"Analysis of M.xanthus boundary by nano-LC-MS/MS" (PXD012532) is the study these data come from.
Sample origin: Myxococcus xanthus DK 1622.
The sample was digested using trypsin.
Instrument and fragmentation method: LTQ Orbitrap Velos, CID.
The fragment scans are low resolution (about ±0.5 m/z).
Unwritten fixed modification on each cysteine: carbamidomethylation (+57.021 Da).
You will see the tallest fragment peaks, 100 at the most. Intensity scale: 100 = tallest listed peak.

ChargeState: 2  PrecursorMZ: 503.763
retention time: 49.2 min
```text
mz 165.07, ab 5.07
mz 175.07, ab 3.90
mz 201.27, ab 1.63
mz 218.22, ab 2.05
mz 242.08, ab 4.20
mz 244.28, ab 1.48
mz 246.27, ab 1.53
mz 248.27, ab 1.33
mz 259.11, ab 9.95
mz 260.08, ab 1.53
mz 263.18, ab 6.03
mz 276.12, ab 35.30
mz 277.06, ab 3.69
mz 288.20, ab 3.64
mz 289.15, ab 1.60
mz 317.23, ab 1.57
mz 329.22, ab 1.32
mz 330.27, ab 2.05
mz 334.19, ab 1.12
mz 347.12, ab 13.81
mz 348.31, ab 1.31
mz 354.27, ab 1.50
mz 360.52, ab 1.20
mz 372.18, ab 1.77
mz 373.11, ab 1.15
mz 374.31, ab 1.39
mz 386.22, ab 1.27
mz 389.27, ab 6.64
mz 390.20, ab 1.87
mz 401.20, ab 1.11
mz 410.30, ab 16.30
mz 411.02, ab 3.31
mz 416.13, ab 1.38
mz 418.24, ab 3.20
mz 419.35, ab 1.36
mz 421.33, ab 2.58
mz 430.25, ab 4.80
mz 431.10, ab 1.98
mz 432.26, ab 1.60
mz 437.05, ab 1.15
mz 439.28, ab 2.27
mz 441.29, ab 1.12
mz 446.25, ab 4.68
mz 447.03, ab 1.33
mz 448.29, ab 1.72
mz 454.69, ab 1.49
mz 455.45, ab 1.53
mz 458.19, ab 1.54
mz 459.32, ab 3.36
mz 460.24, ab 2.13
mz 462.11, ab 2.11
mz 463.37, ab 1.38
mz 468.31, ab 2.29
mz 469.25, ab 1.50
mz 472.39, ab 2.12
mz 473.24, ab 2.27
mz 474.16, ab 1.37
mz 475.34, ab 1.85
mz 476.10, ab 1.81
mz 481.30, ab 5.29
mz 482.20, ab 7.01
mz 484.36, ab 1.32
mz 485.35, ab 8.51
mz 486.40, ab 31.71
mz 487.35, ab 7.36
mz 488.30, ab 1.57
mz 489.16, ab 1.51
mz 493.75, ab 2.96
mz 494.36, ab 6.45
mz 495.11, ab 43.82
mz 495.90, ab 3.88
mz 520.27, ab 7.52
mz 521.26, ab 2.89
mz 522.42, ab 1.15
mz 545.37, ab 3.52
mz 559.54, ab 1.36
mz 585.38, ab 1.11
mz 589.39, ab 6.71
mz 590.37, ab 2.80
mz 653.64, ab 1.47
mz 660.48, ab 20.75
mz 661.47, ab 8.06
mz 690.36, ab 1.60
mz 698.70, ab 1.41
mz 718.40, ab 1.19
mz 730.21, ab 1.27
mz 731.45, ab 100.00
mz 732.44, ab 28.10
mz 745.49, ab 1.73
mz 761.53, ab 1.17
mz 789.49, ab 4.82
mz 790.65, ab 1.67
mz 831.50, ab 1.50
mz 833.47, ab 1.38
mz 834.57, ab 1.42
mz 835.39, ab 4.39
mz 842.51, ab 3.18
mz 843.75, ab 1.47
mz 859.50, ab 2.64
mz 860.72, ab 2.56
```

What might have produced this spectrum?
FQADVEAVK
Confidence in the match: 99%

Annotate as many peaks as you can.
  259.11 b2-NH3
  276.12 b2
  330.27 b3-NH3
  347.12 b3
  430.25 y8 2+
  446.25 y4
  462.11 b4
  495.11 prec-H2O 2+
  545.37 y5
  660.48 y6
  661.47 y6 isotope
  731.45 y7
  732.44 y7 isotope
  859.50 y8

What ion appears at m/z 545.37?
m/z 545.37 is assigned as y5, that is, the last 5 residues (VEAVK), charge 1+.

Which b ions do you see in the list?
b2, b3 and b4.

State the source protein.
Inosine-5'-monophosphate dehydrogenase (guaB, Q1D5W4), residues 401 to 409.

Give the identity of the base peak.
The signal at m/z 731.45 corresponds to y7, namely the last 7 residues (ADVEAVK), charge 1+.